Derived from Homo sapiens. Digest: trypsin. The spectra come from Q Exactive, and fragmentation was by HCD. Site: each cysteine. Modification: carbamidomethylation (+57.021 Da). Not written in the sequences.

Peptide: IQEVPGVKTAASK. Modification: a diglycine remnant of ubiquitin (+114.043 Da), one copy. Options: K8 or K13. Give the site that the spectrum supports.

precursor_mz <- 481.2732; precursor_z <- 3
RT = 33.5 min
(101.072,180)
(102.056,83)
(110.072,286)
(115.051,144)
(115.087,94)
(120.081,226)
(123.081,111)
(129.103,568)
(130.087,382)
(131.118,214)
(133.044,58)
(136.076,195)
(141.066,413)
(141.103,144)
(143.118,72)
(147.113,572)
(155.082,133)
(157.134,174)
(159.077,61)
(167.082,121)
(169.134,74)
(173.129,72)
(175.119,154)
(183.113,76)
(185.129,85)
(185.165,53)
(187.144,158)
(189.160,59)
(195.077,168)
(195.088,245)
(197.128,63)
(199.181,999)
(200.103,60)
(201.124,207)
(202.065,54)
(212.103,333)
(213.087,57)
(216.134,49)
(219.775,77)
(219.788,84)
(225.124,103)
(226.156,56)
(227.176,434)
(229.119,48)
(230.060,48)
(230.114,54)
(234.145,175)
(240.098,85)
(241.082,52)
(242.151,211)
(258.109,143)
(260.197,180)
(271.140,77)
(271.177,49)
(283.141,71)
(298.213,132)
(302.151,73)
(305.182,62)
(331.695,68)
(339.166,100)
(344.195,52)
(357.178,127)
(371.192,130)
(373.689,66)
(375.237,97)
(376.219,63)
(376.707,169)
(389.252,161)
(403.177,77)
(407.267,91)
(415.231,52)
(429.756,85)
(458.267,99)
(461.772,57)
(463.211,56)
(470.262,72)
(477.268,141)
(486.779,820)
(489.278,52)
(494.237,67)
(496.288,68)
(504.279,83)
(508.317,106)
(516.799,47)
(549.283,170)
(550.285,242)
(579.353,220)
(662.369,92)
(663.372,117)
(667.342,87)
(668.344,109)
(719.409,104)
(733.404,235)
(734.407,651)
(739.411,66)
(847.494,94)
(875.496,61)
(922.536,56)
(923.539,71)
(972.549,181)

A modification at K8 accounts for y1 at 147.113, y2 at 234.145 and y5 at 477.268, whereas one at K13 does not. The residue carrying it is K8: IQEVPGVK(gg)TAASK.

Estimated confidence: confident
Fragment annotation:
  101.072 Imm-Q
  102.056 Imm-E
  129.103 y1-H2O
  130.087 y1-NH3
  147.113 y1
  212.103 internal AAS-H2O
  216.134 y2-H2O
  225.124 b2-NH3
  230.114 internal AAS
  234.145 y2
  242.151 b2
  305.182 y3
  339.166 internal QEV-H2O
  357.178 internal QEV
  371.192 b3
  376.219 y4
  415.231 internal K(gg)TA
  470.262 b4
  477.268 y5
  486.779 y9^2
  496.288 internal PGVK(gg)
  550.285 b5-NH3
  719.409 y6
  875.496 y8
  972.549 y9